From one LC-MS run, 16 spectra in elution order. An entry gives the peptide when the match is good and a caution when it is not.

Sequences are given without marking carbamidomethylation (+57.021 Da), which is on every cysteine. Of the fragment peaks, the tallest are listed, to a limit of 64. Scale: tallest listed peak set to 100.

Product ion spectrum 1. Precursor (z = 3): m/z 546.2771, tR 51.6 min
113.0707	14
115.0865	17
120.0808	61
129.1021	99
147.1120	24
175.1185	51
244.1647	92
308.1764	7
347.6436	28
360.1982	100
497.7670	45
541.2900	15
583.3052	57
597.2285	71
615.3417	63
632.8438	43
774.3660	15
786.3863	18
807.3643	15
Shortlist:
1. HEGDSAPLAAAPAQTAK isolated at M+2 [0.90]
Modified residues: none
Precursor neutral mass: 1635.809 Da (M+2 peak)
Assignments:
129.1021 → y1-H2O+
147.1120 → y1+
308.1764 → y6++
347.6436 → b7++
597.2285 → b6+
615.3417 → y6+
807.3643 → b8+

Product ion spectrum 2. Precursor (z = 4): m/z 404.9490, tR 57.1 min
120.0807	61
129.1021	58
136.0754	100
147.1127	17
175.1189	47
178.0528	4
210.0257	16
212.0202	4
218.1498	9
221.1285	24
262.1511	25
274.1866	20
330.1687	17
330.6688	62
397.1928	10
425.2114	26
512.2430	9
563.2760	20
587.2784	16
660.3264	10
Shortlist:
1. RSLDDKPEYSYSR isolated at M+1 [0.90]
Modified residues: none
Precursor neutral mass: 1615.767 Da (M+1 peak)
Assignments:
136.0754 → immonium Y
175.1189 → y1+
262.1511 → y2+
425.2114 → y3+
512.2430 → y4+
587.2784 → b5+

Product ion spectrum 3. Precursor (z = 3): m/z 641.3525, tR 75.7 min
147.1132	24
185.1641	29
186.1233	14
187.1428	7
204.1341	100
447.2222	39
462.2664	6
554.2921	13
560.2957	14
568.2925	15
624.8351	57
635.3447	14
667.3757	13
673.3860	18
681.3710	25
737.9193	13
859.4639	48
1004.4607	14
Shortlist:
1. RGHYALGKDHLLIGADGK isolated at M+1 [0.90]
Modified residues: none
Precursor neutral mass: 1921.036 Da (M+1 peak)
Assignments:
147.1132 → y1+
186.1233 → y2-H2O+
204.1341 → y2+
447.2222 → y5+
462.2664 → y9++
560.2957 → y6+
568.2925 → b10++
624.8351 → b11++
635.3447 → prec-NH3+++
673.3860 → y7+
681.3710 → b12++
737.9193 → b13++
859.4639 → b16++

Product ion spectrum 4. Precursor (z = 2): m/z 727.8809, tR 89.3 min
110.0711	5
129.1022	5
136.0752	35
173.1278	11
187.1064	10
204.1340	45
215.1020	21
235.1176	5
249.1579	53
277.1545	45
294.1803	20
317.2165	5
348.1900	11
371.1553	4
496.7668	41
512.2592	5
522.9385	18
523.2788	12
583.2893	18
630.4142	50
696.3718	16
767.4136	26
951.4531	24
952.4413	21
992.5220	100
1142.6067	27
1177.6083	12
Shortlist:
1. LYANPQALAAHER isolated at M+1 [0.99]
Modified residues: none
Precursor neutral mass: 1453.747 Da (M+1 peak)
Assignments:
110.0711 → immonium H
136.0752 → immonium Y
249.1579 → a2+
277.1545 → b2+
348.1900 → b3+
496.7668 → y9++
512.2592 → y4+
583.2893 → y5+
696.3718 → y6+
767.4136 → y7+
992.5220 → y9+
1177.6083 → y11+

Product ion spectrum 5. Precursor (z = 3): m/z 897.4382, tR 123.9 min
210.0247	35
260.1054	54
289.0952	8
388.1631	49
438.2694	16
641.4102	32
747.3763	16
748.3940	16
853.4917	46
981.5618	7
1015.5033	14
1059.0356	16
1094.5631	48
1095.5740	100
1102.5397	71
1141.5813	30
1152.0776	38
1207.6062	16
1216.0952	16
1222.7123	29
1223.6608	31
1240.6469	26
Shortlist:
1. VCQVSSGQETFQVVCGAPN[Deamidated]ARPGIK [0.90]
Modified residues: deamidation on N19
Precursor neutral mass: 2689.293 Da
Assignments:
260.1054 → b2+
289.0952 → internal CQ
388.1631 → b3+
641.4102 → y6+
853.4917 → y8+
981.5618 → y10+
1015.5033 → y19++
1059.0356 → y20++
1102.5397 → y21++
1141.5813 → y11+
1152.0776 → y22++
1207.6062 → y23-NH3++
1216.0952 → y23++
1240.6469 → y12+

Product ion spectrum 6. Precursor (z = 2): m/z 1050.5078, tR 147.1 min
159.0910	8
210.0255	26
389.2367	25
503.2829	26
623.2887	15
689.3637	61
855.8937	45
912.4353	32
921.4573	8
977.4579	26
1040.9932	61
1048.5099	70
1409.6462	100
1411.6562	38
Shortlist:
1. RHEAELNAEPFDWNLEK isolated at M+2 [0.90]
Modified residues: none
Precursor neutral mass: 2099.001 Da (M+2 peak)
Assignments:
159.0910 → immonium W
389.2367 → y3+
503.2829 → y4+
623.2887 → b5+
689.3637 → y5+
921.4573 → b8+
1040.9932 → prec-NH3++
1048.5099 → y8+
1409.6462 → b12+

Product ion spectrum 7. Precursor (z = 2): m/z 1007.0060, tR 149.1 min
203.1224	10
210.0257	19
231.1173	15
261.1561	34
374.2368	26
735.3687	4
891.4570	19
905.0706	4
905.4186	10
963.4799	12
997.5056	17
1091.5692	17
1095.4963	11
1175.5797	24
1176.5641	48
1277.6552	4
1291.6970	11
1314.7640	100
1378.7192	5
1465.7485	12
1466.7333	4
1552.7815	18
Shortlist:
1. VMASASSSSLKEVTMELGGK isolated at M+1 [0.99]
Modified residues: none
Precursor neutral mass: 2011.997 Da (M+1 peak)
Assignments:
203.1224 → a2+
231.1173 → b2+
261.1561 → y3+
374.2368 → y4+
735.3687 → y7+
891.4570 → y18++
963.4799 → y9+
997.5056 → prec-H2O++
1091.5692 → y10+
1277.6552 → b13+
1291.6970 → y12+
1378.7192 → y13+
1465.7485 → y14+
1552.7815 → y15+

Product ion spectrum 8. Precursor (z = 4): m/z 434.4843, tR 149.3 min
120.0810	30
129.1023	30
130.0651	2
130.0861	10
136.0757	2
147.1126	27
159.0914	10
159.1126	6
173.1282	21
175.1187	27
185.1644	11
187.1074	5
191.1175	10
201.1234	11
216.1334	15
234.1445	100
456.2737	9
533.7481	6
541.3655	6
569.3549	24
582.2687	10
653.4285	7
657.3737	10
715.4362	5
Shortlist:
1. RLWIVPSWHDAPEK isolated at M+1 [0.85]
Modified residues: none
Precursor neutral mass: 1733.908 Da (M+1 peak)
Assignments:
129.1023 → y1-H2O+
130.0861 → y1-NH3+
147.1126 → y1+
159.0914 → immonium W
187.1074 → y3++
456.2737 → b3+
533.7481 → y9++
569.3549 → b4+

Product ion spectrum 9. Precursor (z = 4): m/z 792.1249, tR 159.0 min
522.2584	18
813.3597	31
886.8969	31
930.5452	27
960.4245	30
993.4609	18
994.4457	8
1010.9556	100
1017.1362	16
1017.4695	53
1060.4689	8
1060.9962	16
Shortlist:
1. IAETEKYAHVTFFFSGGREEPFEGEER isolated at M+3 [0.90]
Modified residues: none
Precursor neutral mass: 3164.470 Da (M+3 peak)
Assignments:
522.2584 → b9++
813.3597 → y14++
886.8969 → y15++
960.4245 → y16++
993.4609 → y25+++
1010.9556 → y17++
1017.1362 → y26+++
1017.4695 → y26+++ isotope
1060.4689 → y18++

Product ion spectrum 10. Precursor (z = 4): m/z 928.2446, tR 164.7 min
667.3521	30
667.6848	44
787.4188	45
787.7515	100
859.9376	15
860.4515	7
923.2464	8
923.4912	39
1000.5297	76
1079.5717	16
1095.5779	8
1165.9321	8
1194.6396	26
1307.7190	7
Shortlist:
1. LVMSISDHIVVINQGTPLAHGTPEQIRDNPDVIK isolated at M+3 [0.50]
2. LVMSISDHIVVIN[Deamidated]QGTPLAHGTPEQIRDNPDVIK isolated at M+2 [0.05]
Precursor neutral mass: 3708.949 Da (M+3 peak)
Assignments (best match):
667.3521 → y18+++
667.6848 → y18+++ isotope
859.9376 → y15++
923.2464 → prec-NH3++++
923.4912 → prec-NH3++++ isotope
1000.5297 → y18++
1079.5717 → y20++
1095.5779 → b10+
1194.6396 → b11+
1307.7190 → b12+

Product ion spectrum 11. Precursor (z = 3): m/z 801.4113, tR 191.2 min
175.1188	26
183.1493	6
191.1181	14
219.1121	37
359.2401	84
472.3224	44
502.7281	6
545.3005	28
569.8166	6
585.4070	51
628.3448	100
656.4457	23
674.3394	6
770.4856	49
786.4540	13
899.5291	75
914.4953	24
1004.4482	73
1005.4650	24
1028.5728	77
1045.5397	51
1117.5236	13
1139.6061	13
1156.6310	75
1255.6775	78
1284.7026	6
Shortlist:
1. SDLKTESQDLQQEENALIALR isolated at M+1 [0.99]
Modified residues: none
Precursor neutral mass: 2401.212 Da (M+1 peak)
Assignments:
175.1188 → y1+
359.2401 → y3+
472.3224 → y4+
502.7281 → b9++
545.3005 → b5+
569.8166 → y10-H2O++
585.4070 → y5+
656.4457 → y6+
674.3394 → b6+
770.4856 → y7+
899.5291 → y8+
1004.4482 → b9+
1028.5728 → y9+
1117.5236 → b10+
1139.6061 → y10-NH3+
1156.6310 → y10+
1284.7026 → y11+

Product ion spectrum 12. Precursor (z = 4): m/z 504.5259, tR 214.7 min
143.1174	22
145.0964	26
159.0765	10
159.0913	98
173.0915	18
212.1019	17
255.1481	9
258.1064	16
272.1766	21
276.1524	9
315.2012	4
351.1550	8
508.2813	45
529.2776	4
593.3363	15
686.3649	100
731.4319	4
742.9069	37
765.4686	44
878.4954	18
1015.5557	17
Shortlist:
1. ATGLWLGEAVHFVEKVEK isolated at M+2 [0.90]
Modified residues: none
Precursor neutral mass: 2014.074 Da (M+2 peak)
Assignments:
145.0964 → a2+
159.0765 → internal TG
159.0913 → immonium W
173.0915 → b2+
212.1019 → b3-H2O+
258.1064 → internal GEA
276.1524 → y2+
508.2813 → y8++
529.2776 → b5+
593.3363 → y10++
686.3649 → y12++
731.4319 → y6+
742.9069 → y13++
878.4954 → y7+
1015.5557 → y8+

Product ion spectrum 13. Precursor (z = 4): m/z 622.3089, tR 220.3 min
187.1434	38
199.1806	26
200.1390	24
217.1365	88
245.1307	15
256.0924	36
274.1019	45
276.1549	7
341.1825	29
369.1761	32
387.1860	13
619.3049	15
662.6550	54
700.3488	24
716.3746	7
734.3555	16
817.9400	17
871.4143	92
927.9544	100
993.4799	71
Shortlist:
1. N[Deamidated]GTLIMIDDERILEHLSEEEK isolated at M+1 [0.90]
Modified residues: deamidation on N1
Precursor neutral mass: 2485.206 Da (M+1 peak)
Assignments:
217.1365 → internal IM-CO
245.1307 → internal IM
256.0924 → b3-H2O+
274.1019 → b3+
276.1549 → y2+
369.1761 → b4-H2O+
387.1860 → b4+
662.6550 → y16+++
700.3488 → y17+++
734.3555 → y6+
871.4143 → y7+
927.9544 → y15++
993.4799 → y16++

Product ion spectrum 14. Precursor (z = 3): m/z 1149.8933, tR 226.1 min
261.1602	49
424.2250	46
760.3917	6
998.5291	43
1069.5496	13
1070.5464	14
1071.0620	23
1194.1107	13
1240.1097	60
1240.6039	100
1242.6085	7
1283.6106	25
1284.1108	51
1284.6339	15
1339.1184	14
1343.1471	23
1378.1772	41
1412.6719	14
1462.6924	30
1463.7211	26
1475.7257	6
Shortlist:
1. FIYVTEQSPEGLYMAEIDTESALVVDDKQR isolated at M+1 [0.60]
Precursor neutral mass: 3446.658 Da (M+1 peak)
Assignments:
261.1602 → b2+
424.2250 → b3+
760.3917 → y6+
1240.1097 → y22++
1240.6039 → y22++ isotope
1242.6085 → y11-NH3+
1283.6106 → y23++
1284.1108 → y23++ isotope
1339.1184 → y24-NH3++
1462.6924 → y26++
1475.7257 → y13+

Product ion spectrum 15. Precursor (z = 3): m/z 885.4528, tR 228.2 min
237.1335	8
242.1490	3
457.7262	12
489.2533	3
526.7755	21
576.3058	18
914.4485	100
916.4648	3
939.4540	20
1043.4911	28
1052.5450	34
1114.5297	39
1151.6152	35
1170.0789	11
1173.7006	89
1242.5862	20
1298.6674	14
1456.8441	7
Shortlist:
1. VHPDVVYELVFLQAEPAQEGAWR isolated at M+1 [0.90]
Modified residues: none
Precursor neutral mass: 2653.337 Da (M+1 peak)
Assignments:
237.1335 → b2+
242.1490 → internal LQ
457.7262 → y8++
489.2533 → y4+
526.7755 → b9++
576.3058 → b10++
914.4485 → y8+
939.4540 → b8+
1043.4911 → y9+
1052.5450 → b9+
1114.5297 → y10+
1151.6152 → b10+
1242.5862 → y11+
1298.6674 → b11+

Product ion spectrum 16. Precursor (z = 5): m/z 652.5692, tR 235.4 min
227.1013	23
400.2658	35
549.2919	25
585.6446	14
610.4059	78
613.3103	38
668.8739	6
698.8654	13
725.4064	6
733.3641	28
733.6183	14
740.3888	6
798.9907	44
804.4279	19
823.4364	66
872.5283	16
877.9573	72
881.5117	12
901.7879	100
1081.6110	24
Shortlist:
1. FSQHIPGKATVGLLPTIVEDSLNDLPIPKR isolated at M+3 [0.60]
Precursor neutral mass: 3257.810 Da (M+3 peak)
Assignments:
400.2658 → y3+
610.4059 → y5+
613.3103 → b5+
668.8739 → b13++
698.8654 → y12++
725.4064 → b14++

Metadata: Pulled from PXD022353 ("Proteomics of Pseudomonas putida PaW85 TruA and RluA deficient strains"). Biological source: Pseudomonas putida KT2440. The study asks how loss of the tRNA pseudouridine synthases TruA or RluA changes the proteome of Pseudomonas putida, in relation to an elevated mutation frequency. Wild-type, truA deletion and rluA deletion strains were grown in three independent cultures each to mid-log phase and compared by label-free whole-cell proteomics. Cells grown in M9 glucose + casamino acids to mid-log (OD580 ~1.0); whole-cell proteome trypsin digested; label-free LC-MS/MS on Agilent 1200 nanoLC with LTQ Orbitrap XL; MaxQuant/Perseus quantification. Sample details: strain: PaW85 (KT2440 isogenic); material: whole cells; genotype: wild type; medium: M9 glucose + casamino acids; time: mid-log phase. The protein sample was treated with trypsin for digestion. Acquisition instrument: LTQ Orbitrap XL.